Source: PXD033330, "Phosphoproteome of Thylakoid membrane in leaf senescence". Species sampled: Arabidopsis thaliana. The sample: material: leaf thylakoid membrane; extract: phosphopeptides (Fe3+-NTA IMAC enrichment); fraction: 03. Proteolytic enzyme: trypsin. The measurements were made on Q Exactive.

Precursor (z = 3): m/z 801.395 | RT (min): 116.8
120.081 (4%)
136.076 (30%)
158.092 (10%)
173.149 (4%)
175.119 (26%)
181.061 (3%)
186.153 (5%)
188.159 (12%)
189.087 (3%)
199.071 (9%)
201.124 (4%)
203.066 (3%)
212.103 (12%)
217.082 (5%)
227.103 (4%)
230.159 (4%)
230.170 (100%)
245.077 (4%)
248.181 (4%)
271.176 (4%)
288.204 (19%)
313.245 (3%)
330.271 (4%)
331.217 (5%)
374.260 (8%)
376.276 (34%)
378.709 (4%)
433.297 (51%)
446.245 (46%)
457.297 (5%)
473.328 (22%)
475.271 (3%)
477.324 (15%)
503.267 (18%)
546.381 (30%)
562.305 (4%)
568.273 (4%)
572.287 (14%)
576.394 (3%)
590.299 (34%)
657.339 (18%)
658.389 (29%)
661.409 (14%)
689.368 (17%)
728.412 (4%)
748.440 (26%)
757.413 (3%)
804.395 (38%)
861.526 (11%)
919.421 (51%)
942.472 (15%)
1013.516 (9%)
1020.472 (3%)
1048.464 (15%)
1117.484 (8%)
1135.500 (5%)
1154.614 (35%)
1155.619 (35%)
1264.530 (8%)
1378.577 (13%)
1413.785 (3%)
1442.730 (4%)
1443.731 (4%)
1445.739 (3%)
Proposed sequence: [TMT6plex]-SGESVDDESENYLSDLGK[TMT6plex]
Est. probability: 99%
Chemical formula: C95[13C]8H162N22[15N]2O41
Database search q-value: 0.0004
Residues whose order the peaks leave open: S1-E3
What each peak is: immonium Y = 136.08 | int(ES-CO) = 189.09 | int(ES-H2O) = 199.07 | int(LS) = 201.12 | int(SD) = 203.07 | int(ES) = 217.08 | intact tag = 230.17 | int(DE) = 245.08 | y(1) = 376.28 | y(2) = 433.30 | a(3) = 475.27 | b(3) = 503.27 | y(3) = 546.38 | a(4) = 562.31 | b(4)-H2O = 572.29 | b(4) = 590.30 | y(4) = 661.41 | b(5) = 689.37 | y(5) = 748.44 | b(6) = 804.40 | y(6) = 861.53 | b(7) = 919.42 | a(8) = 1020.47 | b(8) = 1048.46 | b(9)-H2O = 1117.48 | b(9) = 1135.50 | b(10) = 1264.53 | b(11) = 1378.58
Likely interfering peptide: [TMT6plex]-TDPNVADAVAELR, 2+, precursor 800.43. Ions: y(1) = 175.12 | y(2) = 288.20 | b(2) = 446.25 | b(4) = 657.34 | y(6) = 658.39 | b(7) = 942.47 | b(8) = 1013.52 | y(11) = 1154.61